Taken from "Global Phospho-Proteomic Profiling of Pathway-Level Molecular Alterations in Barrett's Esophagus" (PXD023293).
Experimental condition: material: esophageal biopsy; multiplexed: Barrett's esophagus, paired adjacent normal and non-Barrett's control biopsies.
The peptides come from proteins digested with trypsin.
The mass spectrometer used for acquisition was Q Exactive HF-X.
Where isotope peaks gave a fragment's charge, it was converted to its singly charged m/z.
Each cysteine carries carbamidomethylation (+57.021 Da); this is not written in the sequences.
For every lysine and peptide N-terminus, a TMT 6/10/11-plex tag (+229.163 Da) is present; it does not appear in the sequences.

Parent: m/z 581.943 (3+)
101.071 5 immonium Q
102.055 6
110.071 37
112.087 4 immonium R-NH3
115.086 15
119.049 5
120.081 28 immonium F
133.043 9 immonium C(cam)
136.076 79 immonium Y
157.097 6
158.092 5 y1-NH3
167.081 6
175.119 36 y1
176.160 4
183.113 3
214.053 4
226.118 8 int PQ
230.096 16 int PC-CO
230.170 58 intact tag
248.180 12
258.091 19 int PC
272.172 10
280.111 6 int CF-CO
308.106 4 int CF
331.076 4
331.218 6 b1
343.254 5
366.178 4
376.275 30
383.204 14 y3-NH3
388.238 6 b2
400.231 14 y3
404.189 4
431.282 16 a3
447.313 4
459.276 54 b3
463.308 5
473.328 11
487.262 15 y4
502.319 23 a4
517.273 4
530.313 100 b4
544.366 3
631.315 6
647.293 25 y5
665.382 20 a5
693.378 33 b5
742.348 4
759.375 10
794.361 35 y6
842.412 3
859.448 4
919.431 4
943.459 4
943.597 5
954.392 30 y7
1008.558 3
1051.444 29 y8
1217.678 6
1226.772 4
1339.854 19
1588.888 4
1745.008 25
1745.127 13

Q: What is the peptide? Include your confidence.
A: TGAAYPCFCSPQR
Confidence in the match: 0.99

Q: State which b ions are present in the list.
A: b1, b2, b3, b4 and b5.

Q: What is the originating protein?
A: Nondiscriminating glutamyl-tRNA synthetase EARS2, mitochondrial (EARS2, Q5JPH6), residues 134 to 146.

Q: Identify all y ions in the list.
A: y1, y3, y4, y5, y6, y7 and y8.

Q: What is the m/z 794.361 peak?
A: The peak at m/z 794.361 belongs to y6, i.e. the last 6 residues (FCSPQR), charge 1+.